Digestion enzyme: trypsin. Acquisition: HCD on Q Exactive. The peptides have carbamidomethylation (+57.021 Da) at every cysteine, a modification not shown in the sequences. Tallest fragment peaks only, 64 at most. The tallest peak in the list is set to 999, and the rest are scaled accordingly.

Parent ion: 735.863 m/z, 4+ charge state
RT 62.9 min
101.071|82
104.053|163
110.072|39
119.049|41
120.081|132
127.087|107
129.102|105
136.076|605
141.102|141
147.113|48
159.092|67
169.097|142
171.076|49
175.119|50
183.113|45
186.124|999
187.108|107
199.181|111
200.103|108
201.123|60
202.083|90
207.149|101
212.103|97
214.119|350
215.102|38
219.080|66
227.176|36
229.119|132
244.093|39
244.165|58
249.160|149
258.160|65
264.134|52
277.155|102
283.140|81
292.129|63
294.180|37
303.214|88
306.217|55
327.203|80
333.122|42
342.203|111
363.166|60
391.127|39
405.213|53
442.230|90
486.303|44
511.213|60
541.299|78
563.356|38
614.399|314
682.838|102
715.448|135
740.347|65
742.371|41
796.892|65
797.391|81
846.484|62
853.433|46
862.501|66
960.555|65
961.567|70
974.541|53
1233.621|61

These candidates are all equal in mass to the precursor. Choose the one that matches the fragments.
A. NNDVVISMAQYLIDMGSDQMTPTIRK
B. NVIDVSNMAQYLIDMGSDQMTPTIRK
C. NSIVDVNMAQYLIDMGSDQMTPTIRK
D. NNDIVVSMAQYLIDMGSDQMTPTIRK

It's B: NVIDVSNMAQYLIDMGSDQMTPTIRK. b and y ions matched in the spectrum: 12 for A, 16 for B, 13 for C and 12 for D.

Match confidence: 99%
Fragment annotation:
186.124 a2
136.076 imm. Y
214.119 b2
614.399 y5
104.053 imm. M
249.160 int YL-CO
169.097 int VS-H2O
715.448 y6
229.119 int ID
199.181 int LI-CO
342.203 int LID
200.103 int AQ
187.108 int VS
129.102 y1-H2O
277.155 int YL
682.838 y12²⁺
442.230 b4
202.083 int SN
303.214 y2
101.071 imm. Q
797.391 y14²⁺ 13C
327.203 b3
541.299 b5
796.892 y14²⁺
740.347 y13²⁺
292.129 int QY
846.484 y7
1233.621 y11
201.123 int ID-CO
363.166 int AQY
974.541 y8
405.213 int QYL
264.134 int QY-CO
147.113 y1
853.433 y15²⁺
333.122 int SNM
742.371 b7
391.127 int DMGS
244.093 int DQ
215.102 int DV
227.176 int LI